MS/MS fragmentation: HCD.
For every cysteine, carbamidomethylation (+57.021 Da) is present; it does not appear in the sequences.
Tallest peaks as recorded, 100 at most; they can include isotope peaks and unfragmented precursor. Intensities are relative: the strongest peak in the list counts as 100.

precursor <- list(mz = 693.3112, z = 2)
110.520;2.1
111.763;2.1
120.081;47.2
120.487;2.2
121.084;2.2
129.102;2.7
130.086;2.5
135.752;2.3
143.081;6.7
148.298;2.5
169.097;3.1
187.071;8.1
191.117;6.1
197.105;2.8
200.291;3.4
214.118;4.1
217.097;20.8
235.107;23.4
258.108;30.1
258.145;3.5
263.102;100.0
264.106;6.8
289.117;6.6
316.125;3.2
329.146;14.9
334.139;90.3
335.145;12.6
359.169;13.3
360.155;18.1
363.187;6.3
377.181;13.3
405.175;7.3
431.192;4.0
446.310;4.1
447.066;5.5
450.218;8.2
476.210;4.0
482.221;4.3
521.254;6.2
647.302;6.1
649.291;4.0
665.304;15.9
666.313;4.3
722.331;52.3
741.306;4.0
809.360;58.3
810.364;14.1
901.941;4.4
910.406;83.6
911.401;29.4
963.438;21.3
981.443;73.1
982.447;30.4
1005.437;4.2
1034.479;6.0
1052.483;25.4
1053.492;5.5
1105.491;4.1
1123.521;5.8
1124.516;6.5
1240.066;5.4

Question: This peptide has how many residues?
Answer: Number of residues: 15.

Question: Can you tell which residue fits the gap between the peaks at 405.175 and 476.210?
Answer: Gap 71.035: alanine (A), residue mass 71.037.

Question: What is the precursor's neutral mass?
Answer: Take the m/z, subtract 1.00728, multiply what remains by 2, and you get 1384.608 Da.

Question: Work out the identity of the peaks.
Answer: y3 (363.187) | y4 (450.218) | y5 (521.254) | y7 (665.304) | y8 (722.331) | y9 (809.360) | y10 (910.406) | y11 (981.443) | y12 (1052.483) | y13 (1123.521) | b2 (263.102) | b3 (334.139) | b4 (405.175) | b5 (476.210) | y1-H2O (129.102) | y1-NH3 (130.086) | y2-H2O (258.145) | y7-H2O (647.302) | y11-H2O (963.438) | y11-H2O++ (482.221) | y12-H2O (1034.479) | b3-H2O (316.125) | a2 (235.107) | a4 (377.181) | internal AA (143.081) | internal DA (187.071) | internal AAA (214.118) | internal DAA (258.108) | internal DAAA (329.146) | imm F (120.081) | imm F iso1 (121.084) | b2 iso1 (264.106) | b3 iso1 (335.145) | y7 iso1 (666.313) | y9 iso1 (810.364) | y11 iso1 (982.447) | y12 iso1 (1053.492) | y13 iso1 (1124.516)

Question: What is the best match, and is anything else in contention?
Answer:
- FDAAATSGGSASSEK (0.99)

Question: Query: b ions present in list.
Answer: b2, b3, b4 and b5.

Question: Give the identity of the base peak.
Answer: The signal at m/z 263.102 corresponds to b2, namely the first 2 residues (FD), charge 1+.

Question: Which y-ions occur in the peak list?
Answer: y3, y4, y5, y7, y8, y9, y10, y11, y12 and y13.

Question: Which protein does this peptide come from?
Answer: Electron transfer flavoprotein subunit alpha, mitochondrial (ETFA, P13804), residues 173 to 187.